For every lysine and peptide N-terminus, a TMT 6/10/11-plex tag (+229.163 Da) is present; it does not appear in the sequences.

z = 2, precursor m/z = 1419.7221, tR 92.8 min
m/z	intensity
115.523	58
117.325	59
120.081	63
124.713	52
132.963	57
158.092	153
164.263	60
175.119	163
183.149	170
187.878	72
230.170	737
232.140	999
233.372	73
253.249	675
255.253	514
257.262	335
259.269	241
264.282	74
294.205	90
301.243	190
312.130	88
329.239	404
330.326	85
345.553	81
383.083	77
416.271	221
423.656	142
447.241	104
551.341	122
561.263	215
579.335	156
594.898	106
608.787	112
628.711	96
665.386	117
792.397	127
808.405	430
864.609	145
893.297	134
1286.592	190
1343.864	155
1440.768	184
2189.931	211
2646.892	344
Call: VSYNDFSNEIPIISLAGIDDVDGR
Estimated probability: 90%
Share of listed intensity explained: 45%
Protein: Naringenin,2-oxoglutarate 3-dioxygenase (KIW84_043023, A0A9D4XGB9)
Protein positions: 30-53
Protein's organism: Pisum sativum
Stretches of unproven order: N4-D5, F6-I10, P11-D19, D20-D22
Explained peaks: [(120.08, "immonium F"), (158.09, "y1-NH3+"), (175.12, "y1+"), (230.17, "whole tag"), (232.14, "y2+"), (301.24, "a1+"), (329.24, "b1+"), (416.27, "b2+"), (551.34, "a3+"), (561.26, "y5+"), (579.34, "b3+"), (808.41, "b5+"), (1440.77, "y14+")]

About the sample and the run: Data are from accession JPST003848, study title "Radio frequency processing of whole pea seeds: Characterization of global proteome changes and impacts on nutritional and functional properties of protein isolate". The sample under study is from Lathyrus oleraceus subsp. oleraceus. Sample details: material: seed protein isolate. Proteins were cut into peptides with trypsin. The instrument used was Q Exactive.